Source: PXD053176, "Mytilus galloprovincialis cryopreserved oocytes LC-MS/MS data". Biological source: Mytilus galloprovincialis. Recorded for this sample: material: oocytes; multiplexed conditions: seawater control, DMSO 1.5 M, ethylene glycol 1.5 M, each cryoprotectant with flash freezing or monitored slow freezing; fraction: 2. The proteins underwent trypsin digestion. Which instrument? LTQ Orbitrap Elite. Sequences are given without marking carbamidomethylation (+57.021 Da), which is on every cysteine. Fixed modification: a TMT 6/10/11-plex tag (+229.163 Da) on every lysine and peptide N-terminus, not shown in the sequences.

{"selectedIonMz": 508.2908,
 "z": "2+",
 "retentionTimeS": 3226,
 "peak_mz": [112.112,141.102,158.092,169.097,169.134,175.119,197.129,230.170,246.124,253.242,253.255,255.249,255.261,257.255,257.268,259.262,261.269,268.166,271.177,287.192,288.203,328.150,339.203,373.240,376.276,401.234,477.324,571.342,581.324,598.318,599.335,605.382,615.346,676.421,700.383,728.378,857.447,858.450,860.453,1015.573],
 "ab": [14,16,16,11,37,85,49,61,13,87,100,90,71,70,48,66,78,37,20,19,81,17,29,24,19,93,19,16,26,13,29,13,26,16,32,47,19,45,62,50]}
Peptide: GNPTEIR
Assignment confidence: very strong
PTMs: only the fixed ones
Precursor mass error: +0.9 ppm
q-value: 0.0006
Species: Mytilus galloprovincialis
Precursor neutral mass: 1014.567 Da
Stretches of unproven order: P3-T4
Annotated peaks:
  158.092 y1-NH3+
  175.119 y1+
  230.170 whole tag
  271.177 y2-NH3+
  287.192 b1+
  288.203 y2+
  328.150 internal PTE
  373.240 a2+
  401.234 b2+
  571.342 a4+
  581.324 b4-H2O+
  598.318 y5-NH3+
  599.335 b4+
  615.346 y5+
  700.383 a5+
  728.378 b5+
  1015.573 p+